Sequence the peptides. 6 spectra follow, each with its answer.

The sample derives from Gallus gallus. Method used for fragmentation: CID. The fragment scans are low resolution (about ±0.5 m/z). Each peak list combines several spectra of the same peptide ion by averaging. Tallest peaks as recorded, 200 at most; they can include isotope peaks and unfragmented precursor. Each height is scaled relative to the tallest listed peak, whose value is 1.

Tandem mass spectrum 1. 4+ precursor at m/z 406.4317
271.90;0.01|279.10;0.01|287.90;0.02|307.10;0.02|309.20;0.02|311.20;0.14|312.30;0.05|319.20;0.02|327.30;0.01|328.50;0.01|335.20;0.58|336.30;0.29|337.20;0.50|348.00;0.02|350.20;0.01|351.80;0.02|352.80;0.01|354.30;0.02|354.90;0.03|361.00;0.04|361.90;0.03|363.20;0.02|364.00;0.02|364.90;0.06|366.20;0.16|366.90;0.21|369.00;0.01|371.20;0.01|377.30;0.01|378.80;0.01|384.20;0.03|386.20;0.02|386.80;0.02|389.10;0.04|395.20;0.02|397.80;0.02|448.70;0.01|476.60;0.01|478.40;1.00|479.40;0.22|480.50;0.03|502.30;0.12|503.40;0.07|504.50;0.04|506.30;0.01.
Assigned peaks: y13+++ at 478.40, b4 at 389.10, b10++ at 502.30
Interpretation: SCPTHSSLSCPQGYR (almost certain, 98%)
Formula: C66H103N21O23S2
Order taken from the database: S1-C2, P3-T4, H5-C10, P11-R15

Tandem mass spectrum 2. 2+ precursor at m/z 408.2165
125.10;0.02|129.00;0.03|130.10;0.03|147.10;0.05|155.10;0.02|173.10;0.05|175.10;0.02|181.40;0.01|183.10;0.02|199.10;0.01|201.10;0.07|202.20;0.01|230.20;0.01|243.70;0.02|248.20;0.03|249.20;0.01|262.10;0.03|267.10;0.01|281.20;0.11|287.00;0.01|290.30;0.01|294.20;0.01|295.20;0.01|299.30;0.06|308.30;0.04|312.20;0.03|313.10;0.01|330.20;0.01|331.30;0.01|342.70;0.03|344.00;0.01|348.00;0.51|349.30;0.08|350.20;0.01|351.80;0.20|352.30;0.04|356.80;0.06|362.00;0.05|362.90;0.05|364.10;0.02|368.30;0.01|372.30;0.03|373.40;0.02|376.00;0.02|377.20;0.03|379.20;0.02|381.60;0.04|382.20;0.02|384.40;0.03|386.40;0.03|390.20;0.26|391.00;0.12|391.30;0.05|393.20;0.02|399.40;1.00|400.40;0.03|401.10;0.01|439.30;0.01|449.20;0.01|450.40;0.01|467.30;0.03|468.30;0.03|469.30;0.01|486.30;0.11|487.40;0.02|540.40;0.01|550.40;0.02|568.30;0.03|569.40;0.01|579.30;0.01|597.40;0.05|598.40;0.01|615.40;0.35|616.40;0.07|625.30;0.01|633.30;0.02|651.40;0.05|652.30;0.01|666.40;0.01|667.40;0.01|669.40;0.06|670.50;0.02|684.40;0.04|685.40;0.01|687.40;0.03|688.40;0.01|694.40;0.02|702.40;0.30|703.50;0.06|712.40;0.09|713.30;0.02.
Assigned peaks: y1 at 147.10, y2 at 248.20, y3 at 349.30, y4 at 486.30, y5 at 615.40, y6 at 702.40, y6++ at 351.80, b2 at 201.10, b4 at 467.30, b5 at 568.30, b6 at 669.40, y1-NH3 at 130.10, y5-H2O at 597.40, y6-H2O at 684.40, b3-H2O at 312.20, b6-H2O at 651.40, a2 at 173.10, precursor-H2O++ at 399.40, y3 M+1 at 350.20, y4 M+1 at 487.40, b5 M+1 at 569.40, y5-H2O M+1 at 598.40, y5 M+1 at 616.40, b6-H2O M+1 at 652.30, b6 M+1 at 670.50, y6 M+1 at 703.50
Interpretation: LSEHTTK (almost certain, 99%)
Formula: C34H58N10O13
Order taken from the database: none

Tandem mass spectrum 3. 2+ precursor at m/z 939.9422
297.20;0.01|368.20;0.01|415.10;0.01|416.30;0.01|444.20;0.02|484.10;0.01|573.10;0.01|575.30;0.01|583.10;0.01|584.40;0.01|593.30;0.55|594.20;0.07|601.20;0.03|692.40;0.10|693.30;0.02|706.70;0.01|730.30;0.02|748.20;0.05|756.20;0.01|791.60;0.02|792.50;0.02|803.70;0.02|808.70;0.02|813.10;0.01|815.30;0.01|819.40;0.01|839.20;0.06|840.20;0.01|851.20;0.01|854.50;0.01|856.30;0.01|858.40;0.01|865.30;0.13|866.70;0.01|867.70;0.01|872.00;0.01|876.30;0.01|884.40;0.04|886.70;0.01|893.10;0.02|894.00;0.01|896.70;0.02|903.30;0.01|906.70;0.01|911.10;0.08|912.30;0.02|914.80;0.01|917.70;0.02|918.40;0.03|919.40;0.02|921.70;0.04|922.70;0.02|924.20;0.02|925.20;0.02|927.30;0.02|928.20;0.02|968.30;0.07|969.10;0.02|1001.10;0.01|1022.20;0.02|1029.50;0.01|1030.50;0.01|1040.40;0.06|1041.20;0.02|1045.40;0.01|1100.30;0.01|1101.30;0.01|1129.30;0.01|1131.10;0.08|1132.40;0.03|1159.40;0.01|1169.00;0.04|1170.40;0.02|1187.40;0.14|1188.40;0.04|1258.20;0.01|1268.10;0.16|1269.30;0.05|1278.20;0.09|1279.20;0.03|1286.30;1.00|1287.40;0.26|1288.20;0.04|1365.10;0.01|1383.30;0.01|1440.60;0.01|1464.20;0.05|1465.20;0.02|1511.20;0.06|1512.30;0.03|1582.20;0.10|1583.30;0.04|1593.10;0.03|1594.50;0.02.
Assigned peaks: y6 at 593.30, y7 at 692.40, y8 at 839.20, y9 at 968.30, y11 at 1278.20, b5 at 601.20, b6 at 748.20, b7 at 911.10, b8 at 1040.40, b9 at 1187.40, b10 at 1286.30, b7-H2O at 893.10, y6 M+1 at 594.20, y7 M+1 at 693.30, y8 M+1 at 840.20, b7-H2O M+1 at 894.00, b9 M+1 at 1188.40, y11 M+1 at 1279.20, b10 M+1 at 1287.40
Interpretation: SVVEWFYEFVPGAAFM (almost certain, 99%)
Formula: C93H123N17O23S
Order taken from the database: S1-W5, P11-M16

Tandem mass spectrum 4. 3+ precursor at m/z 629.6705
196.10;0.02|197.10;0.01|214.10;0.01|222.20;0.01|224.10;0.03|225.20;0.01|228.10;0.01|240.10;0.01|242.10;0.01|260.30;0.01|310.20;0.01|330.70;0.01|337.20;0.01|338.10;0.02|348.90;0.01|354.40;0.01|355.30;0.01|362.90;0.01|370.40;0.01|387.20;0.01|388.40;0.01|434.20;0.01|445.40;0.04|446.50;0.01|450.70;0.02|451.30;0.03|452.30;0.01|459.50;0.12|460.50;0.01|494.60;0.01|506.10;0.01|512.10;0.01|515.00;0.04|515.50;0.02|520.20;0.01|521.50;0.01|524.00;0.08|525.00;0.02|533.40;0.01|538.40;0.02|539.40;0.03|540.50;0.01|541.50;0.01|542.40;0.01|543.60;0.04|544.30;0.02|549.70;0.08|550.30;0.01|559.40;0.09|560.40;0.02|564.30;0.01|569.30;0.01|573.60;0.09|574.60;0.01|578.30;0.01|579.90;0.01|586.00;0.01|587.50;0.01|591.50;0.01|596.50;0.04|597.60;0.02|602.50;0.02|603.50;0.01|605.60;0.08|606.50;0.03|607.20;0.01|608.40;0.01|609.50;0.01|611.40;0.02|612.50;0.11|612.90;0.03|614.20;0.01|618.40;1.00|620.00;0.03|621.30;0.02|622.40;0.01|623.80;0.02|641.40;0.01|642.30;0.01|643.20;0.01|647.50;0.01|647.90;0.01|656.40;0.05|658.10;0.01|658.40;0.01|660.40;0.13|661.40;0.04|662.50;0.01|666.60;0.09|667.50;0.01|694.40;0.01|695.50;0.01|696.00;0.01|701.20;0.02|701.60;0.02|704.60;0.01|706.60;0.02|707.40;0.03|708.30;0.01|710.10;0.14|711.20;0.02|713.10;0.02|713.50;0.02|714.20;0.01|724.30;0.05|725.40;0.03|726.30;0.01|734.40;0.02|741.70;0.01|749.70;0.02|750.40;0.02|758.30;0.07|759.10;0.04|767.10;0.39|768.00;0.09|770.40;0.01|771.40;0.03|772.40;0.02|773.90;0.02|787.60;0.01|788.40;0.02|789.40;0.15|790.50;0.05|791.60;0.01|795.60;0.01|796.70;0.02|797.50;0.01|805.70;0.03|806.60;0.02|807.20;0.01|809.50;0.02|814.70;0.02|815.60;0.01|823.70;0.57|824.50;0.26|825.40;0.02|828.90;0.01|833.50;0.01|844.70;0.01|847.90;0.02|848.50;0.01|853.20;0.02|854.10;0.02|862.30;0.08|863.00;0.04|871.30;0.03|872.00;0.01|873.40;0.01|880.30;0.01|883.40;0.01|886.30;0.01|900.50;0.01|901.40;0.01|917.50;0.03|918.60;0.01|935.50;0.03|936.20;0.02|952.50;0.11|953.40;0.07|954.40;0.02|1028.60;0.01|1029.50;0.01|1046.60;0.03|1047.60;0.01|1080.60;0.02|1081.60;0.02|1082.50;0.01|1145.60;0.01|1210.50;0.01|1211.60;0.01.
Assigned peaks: y4 at 445.40, y5 at 559.40, y6 at 660.40, y7 at 789.40, y8 at 917.50, y8++ at 459.50, y9 at 1046.60, y9++ at 524.00, y10++ at 573.60, y11++ at 666.60, y12++ at 710.10, y13++ at 767.10, y14++ at 823.70, y7-H2O at 771.40, b2-H2O at 224.10, b4-H2O at 451.30, b5-H2O at 538.40, b5-NH3 at 539.40, b8-H2O at 952.50, b9-H2O at 1080.60, b10-H2O++ at 605.60, y4 M+1 at 446.50, b5-NH3 M+1 at 540.50, y5 M+1 at 560.40, y6 M+1 at 661.40, y7-H2O M+1 at 772.40, y7 M+1 at 790.50, y8 M+1 at 918.60, b8-H2O M+1 at 953.40, y9 M+1 at 1047.60, b9-H2O M+1 at 1081.60
Interpretation: QLINSWVEKETNGQIK (almost certain, 99%)
Formula: C83H135N23O27
Order taken from the database: Q1-L2, G13-K16

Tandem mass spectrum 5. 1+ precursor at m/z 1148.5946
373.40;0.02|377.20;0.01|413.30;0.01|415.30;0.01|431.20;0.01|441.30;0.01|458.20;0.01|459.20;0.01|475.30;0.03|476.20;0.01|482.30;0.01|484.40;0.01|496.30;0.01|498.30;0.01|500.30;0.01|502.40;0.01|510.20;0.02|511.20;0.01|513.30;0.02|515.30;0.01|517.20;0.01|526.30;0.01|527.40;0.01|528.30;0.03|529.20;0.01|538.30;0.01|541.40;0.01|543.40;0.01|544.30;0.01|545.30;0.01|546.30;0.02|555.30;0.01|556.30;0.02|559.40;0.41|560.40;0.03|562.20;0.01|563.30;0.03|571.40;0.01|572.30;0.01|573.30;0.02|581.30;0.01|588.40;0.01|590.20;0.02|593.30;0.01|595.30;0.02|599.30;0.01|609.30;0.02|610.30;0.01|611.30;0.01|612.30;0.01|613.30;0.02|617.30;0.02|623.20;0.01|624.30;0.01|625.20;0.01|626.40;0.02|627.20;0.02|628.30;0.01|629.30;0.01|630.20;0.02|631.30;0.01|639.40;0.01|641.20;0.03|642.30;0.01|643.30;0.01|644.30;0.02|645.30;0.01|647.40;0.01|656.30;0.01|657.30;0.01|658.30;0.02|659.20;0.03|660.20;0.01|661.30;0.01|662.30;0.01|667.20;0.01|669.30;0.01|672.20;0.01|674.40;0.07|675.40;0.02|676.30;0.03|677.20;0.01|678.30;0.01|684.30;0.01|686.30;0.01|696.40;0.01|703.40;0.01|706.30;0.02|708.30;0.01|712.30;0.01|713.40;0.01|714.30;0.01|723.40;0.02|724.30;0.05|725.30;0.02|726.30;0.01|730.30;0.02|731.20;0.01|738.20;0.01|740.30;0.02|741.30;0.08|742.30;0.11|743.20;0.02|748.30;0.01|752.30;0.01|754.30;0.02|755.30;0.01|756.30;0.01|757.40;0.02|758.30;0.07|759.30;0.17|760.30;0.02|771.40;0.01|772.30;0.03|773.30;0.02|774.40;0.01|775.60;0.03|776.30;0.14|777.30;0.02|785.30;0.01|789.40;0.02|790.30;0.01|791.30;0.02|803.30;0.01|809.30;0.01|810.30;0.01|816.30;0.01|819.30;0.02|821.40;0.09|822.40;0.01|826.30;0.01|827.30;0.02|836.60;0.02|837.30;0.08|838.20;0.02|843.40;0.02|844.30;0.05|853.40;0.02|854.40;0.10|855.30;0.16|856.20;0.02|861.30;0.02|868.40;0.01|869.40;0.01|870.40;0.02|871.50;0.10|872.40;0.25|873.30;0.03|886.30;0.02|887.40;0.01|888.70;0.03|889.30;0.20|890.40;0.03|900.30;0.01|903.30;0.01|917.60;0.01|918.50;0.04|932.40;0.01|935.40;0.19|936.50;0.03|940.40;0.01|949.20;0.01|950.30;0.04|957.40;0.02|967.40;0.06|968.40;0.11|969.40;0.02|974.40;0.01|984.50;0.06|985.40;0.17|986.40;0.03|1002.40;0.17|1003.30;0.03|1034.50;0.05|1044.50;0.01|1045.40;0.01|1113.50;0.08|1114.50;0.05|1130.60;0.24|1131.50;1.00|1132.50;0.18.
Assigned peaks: y5 at 559.40, y7 at 821.40, y8 at 935.40, b7 at 776.30, b8 at 889.30, b9 at 1002.40, b8-H2O at 871.50, precursor-H2O at 1130.60, precursor-NH3 at 1131.50, y5 M+1 at 560.40, b7 M+1 at 777.30, y7 M+1 at 822.40, b8 M+1 at 890.40, y8 M+1 at 936.50, b9 M+1 at 1003.30
Interpretation: NVNFDGEILK (almost certain, 99%)
Formula: C51H81N13O17
Order taken from the database: N1-V2, F4-D5, G6-E7

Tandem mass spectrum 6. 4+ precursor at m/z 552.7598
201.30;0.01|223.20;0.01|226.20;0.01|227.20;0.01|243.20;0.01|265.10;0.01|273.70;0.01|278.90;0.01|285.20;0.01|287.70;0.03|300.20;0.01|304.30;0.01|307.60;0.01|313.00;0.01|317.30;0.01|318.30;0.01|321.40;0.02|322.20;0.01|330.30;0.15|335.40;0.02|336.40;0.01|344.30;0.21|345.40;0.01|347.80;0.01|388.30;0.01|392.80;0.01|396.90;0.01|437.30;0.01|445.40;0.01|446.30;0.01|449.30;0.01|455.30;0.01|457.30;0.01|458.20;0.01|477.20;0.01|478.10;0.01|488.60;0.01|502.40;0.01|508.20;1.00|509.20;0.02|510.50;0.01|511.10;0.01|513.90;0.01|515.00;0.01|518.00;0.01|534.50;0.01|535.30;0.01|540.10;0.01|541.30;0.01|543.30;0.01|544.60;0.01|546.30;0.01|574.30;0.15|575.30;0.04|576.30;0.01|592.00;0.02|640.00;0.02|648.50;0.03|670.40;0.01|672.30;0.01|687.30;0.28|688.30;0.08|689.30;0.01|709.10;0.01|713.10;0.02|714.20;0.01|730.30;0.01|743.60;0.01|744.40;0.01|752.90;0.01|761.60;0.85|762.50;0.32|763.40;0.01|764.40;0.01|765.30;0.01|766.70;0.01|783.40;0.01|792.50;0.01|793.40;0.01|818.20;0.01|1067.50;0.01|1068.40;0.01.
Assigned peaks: y10++ at 648.50, y11++ at 713.10, y12++ at 761.60, y12+++ at 508.20, b4 at 574.30, b4++ at 287.70, b5 at 687.30, b5++ at 344.30, b4 M+1 at 575.30, b5 M+1 at 688.30
Interpretation: C[+57.0215]RQEIPEIDC[+57.0215]DQYPTRK (almost certain, 99%)
Formula: C91H146N28O32S2
Order taken from the database: C1-E4, I8-K17